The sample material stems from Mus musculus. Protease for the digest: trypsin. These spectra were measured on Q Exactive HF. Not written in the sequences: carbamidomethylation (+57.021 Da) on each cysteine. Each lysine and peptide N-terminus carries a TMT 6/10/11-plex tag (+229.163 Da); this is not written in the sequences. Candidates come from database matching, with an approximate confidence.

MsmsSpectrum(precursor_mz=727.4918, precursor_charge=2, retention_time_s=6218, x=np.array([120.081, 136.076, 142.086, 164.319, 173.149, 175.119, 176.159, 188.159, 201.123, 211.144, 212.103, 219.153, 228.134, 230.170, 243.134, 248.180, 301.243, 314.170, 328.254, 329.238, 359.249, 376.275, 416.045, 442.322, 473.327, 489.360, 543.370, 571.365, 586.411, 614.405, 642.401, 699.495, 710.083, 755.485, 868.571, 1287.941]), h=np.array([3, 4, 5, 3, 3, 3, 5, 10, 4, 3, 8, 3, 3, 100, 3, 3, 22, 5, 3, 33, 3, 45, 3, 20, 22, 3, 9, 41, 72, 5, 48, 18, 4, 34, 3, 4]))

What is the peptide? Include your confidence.
VLEALLPLK
Confidence: high, 99%

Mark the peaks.
376.275  y1
489.360  y2
586.411  y3
699.495  y4
329.238  b1
442.322  b2
571.365  b3
642.401  b4
755.485  b5
868.571  b6
359.249  y1-NH3
301.243  a1
543.370  a3
614.405  a4
211.144  int LP
243.134  int LE
314.170  int LEA
230.170  whole tag

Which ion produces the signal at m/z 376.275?
The peak at m/z 376.275 is the ion y1, which here means the last residue (K), charge 1+.

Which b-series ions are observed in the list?
b1, b2, b3, b4, b5 and b6.